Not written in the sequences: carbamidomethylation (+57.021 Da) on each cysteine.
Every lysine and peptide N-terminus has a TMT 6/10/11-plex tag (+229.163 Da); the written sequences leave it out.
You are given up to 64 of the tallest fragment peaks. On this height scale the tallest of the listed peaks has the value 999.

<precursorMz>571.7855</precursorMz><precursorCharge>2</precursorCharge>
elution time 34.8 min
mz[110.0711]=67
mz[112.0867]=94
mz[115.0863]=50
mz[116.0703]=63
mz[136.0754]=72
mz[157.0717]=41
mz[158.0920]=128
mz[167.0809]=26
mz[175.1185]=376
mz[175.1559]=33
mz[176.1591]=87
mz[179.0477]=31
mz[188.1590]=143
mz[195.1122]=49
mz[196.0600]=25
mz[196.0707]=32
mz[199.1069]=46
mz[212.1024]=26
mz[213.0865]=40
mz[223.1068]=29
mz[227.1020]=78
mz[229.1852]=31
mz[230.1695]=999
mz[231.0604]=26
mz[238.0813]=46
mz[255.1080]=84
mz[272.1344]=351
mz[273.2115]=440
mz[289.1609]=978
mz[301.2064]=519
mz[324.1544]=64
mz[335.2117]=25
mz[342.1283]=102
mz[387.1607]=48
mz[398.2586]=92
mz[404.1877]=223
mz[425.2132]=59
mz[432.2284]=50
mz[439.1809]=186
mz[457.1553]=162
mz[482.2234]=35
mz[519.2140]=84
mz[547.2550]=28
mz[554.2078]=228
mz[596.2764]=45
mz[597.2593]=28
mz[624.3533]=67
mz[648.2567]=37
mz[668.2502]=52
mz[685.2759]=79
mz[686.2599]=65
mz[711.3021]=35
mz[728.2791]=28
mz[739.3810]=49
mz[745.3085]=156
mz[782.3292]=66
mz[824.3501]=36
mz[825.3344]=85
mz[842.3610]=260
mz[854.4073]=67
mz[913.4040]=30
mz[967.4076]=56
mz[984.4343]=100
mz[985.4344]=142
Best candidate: APPEDDNR - 99%
Chemical formula: C44[13C]4H76N13[15N]O18
Intensity explained: 78%
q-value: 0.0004
Protein match: CCR4-NOT transcription complex subunit 1 (CNOT1, A5YKK6)
Observed mass: 1141.556 Da
Peaks accounted for:
mz[110.0711]=67 [unknown]
mz[112.0867]=94 [immonium R-NH3]
mz[115.0863]=50 [unknown]
mz[116.0703]=63 [unknown]
mz[136.0754]=72 [unknown]
mz[157.0717]=41 [unknown]
mz[158.0920]=128 [y1-NH3]
mz[167.0809]=26 [unknown]
mz[175.1185]=376 [y1]
mz[175.1559]=33 [unknown]
mz[176.1591]=87 [unknown]
mz[179.0477]=31 [unknown]
mz[188.1590]=143 [unknown]
mz[195.1122]=49 [internal PP]
mz[196.0600]=25 [unknown]
mz[196.0707]=32 [unknown]
mz[199.1069]=46 [internal PE-CO]
mz[212.1024]=26 [unknown]
mz[213.0865]=40 [unknown]
mz[223.1068]=29 [unknown]
mz[227.1020]=78 [internal PE]
mz[229.1852]=31 [unknown]
mz[230.1695]=999 [whole tag]
mz[231.0604]=26 [internal DD]
mz[238.0813]=46 [unknown]
mz[255.1080]=84 [unknown]
mz[272.1344]=351 [y2-NH3]
mz[273.2115]=440 [a1]
mz[289.1609]=978 [y2]
mz[301.2064]=519 [b1]
mz[324.1544]=64 [internal PPE]
mz[335.2117]=25 [unknown]
mz[342.1283]=102 [internal PED]
mz[387.1607]=48 [y3-NH3]
mz[398.2586]=92 [b2]
mz[404.1877]=223 [y3]
mz[425.2132]=59 [unknown]
mz[432.2284]=50 [unknown]
mz[439.1809]=186 [internal PPED]
mz[457.1553]=162 [internal PEDD]
mz[482.2234]=35 [unknown]
mz[519.2140]=84 [y4]
mz[547.2550]=28 [unknown]
mz[554.2078]=228 [internal PPEDD]
mz[596.2764]=45 [unknown]
mz[597.2593]=28 [unknown]
mz[624.3533]=67 [b4]
mz[648.2567]=37 [y5]
mz[668.2502]=52 [internal PPEDDN]
mz[685.2759]=79 [unknown]
mz[686.2599]=65 [unknown]
mz[711.3021]=35 [unknown]
mz[728.2791]=28 [y6-NH3]
mz[739.3810]=49 [b5]
mz[745.3085]=156 [y6]
mz[782.3292]=66 [unknown]
mz[824.3501]=36 [y7-H2O]
mz[825.3344]=85 [y7-NH3]
mz[842.3610]=260 [y7]
mz[854.4073]=67 [b6]
mz[913.4040]=30 [unknown]
mz[967.4076]=56 [unknown]
mz[984.4343]=100 [unknown]
mz[985.4344]=142 [unknown]

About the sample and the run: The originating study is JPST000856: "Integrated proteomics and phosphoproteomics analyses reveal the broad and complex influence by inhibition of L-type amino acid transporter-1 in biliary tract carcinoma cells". The sample comes from Homo sapiens. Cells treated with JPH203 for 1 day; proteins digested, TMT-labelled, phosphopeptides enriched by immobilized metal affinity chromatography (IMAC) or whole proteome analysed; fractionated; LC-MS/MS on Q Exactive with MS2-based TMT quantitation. Proteins were subjected to digestion with trypsin. For these measurements the instrument was Q Exactive.